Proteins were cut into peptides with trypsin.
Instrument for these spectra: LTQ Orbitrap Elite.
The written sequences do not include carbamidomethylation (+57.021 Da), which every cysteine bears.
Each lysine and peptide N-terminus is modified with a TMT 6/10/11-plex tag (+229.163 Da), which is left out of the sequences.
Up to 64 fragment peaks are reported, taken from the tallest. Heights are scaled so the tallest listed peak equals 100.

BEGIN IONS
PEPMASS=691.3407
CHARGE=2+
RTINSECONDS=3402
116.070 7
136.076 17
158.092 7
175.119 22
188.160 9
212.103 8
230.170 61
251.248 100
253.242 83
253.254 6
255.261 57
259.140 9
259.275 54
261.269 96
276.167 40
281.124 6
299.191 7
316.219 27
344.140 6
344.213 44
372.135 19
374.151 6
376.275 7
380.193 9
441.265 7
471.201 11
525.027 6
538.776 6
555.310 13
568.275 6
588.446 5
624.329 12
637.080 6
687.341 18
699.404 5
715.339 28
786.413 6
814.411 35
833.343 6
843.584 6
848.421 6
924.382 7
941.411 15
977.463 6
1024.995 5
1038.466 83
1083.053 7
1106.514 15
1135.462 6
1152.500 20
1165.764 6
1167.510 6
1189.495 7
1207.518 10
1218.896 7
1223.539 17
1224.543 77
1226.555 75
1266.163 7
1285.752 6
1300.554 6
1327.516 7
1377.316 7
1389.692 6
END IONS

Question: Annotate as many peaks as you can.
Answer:
  175.119 y1 +R
  276.167 y2 +T
  568.275 y4 +YE
  941.411 y7 +NCV
  1038.466 y8 +P
  344.213 b1 +N
  441.265 b2 +P
  555.310 b3 +N
  715.339 b4 +C
  814.411 b5 +V
  977.463 b6 +Y
  1106.514 b7 +E
  158.092 y1-NH3
  259.140 y2-NH3
  924.382 y7-NH3
  316.219 a1
  687.341 a4
  786.413 a5
  372.135 int. PNC
  374.151 int. NCV
  471.201 int. PNCV
  136.076 imm. Y
  230.170 cleaved tag

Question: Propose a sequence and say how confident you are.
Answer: NPNCVYETR, probability 99%

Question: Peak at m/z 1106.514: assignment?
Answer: It is b7 at m/z 1106.514: the first 7 residues (NPNCVYE), charge 1+.

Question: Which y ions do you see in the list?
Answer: y1, y2, y4, y7 and y8.

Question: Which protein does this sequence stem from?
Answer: Cilia- and flagella-associated protein 77 (MGAL_10B044027, A0A8B6F8W6), residues 196 to 204.